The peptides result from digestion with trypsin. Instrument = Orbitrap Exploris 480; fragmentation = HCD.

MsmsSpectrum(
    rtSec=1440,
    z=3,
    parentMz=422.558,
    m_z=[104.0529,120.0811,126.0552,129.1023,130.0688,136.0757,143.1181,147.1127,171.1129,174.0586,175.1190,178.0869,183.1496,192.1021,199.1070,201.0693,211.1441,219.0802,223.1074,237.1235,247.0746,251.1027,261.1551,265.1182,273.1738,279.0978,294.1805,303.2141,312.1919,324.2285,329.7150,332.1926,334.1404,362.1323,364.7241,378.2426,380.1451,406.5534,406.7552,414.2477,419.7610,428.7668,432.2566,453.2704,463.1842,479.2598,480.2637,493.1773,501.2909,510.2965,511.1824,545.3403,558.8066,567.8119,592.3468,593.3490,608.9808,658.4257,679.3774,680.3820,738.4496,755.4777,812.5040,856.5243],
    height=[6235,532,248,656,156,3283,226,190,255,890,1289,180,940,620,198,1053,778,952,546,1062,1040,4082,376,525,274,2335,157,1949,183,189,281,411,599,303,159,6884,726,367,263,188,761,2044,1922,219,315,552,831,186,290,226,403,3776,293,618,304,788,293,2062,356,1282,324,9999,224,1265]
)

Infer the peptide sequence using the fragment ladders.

Given a precursor m/z of 422.558 and a charge of 3+, the neutral mass equals 1264.652 Da.

y series, C-terminal end first, starting from the mass of water plus a proton (19.018):
y1 175.1190: +156.1012 = R
y2 303.2141: +128.0951 = K
y3 432.2566: +129.0425 = E
y4 545.3403: +113.0837 = L/I
y5 658.4257: +113.0854 = L/I
y6 755.4777: +97.0520 = P
y7 856.5243: +101.0466 = T
Subtracting the last y ion from MH+: 409.14 = a stretch that the mass alone does not identify

The b ions, taken from the N-terminus, build up from a proton (1.007):
b2 247.0746: +246.0673 = a gap (could be D + M, in either order)
b4 511.1824: +264.1078 = a gap (could be T + Y, in either order)

Between the cleavages of b 247.0746 and y 856.5243, by the precursor mass: 163.07 = Y

The steps fix <246.0673>YTPLLEKR, where a mass stands for residues that they leave open. L = Leu or Ile.

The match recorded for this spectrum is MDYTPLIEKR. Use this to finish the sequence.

Gap 246.0673 -> MD (246.067)
The whole peptide comes to 1264.649 Da, against 1264.652 measured.

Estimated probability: 99%
Peak annotations: 104.0529 M immonium, 136.0757 Y immonium, 171.1129 int TP-CO, 175.1190 y1, 183.1496 int PL-CO, 199.1070 int TP, 211.1441 int PL, 219.0802 a2, 237.1235 int YT-CO, 247.0746 b2, 251.1027 int DY-CO, 265.1182 int YT, 273.1738 y4²⁺, 279.0978 int DY, 294.1805 int TPL-H2O, 303.2141 y2, 312.1919 int TPL, 324.2285 int PLI, 329.7150 y5²⁺, 362.1323 int DYT-H2O, 378.2426 y6²⁺, 380.1451 int DYT, 414.2477 y3-H2O, 419.7610 y7-H2O²⁺, 428.7668 y7²⁺, 432.2566 y3, 453.2704 int PLIE, 493.1773 b4-H2O, 501.2909 y8-H2O²⁺, 510.2965 y8²⁺, 511.1824 b4, 545.3403 y4, 558.8066 y9-H2O²⁺, 567.8119 y9²⁺, 658.4257 y5, 738.4496 y6-NH3, 755.4777 y6, 856.5243 y7